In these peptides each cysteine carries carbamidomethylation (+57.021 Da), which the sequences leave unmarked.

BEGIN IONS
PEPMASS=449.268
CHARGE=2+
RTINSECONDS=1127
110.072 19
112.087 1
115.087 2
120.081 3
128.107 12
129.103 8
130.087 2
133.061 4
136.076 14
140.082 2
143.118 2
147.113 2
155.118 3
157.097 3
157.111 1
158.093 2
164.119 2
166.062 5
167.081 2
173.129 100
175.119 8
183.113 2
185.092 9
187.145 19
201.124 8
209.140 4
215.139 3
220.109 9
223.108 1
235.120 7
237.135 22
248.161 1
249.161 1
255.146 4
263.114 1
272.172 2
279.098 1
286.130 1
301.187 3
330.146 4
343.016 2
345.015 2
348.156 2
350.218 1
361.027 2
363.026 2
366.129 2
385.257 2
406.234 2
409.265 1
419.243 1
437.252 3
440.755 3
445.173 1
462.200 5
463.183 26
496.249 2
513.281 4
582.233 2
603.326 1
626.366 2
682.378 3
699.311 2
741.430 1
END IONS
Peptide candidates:
  RNLELPR (90%)
Mods: none | Formula: C38H68N14O11 | Cleavages seen: 4 of 6 | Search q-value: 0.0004 | Source protein: LIM domain and actin-binding protein 1 (LIMA1, Q9UHB6) | Residues: 255-261 | Species: Homo sapiens
Labelled peaks:
175.119,y1 +R
272.172,y2 +P
385.257,y3 +L
741.430,y6 +NLE
513.281,b4
626.366,b5 +L
158.093,y1-NH3
255.146,y2-NH3
496.249,b4-NH3
440.755,precursor-NH3²⁺
112.087,imm R-NH3

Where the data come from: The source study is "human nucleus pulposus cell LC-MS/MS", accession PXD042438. The sample was prepared from Homo sapiens. The sample: material: nucleus pulposus cells; extract: co-immunoprecipitate, SDS-PAGE in-gel digest. Peptides were generated by digestion with trypsin. Peptides were fragmented with HCD and the spectra were recorded on Q Exactive.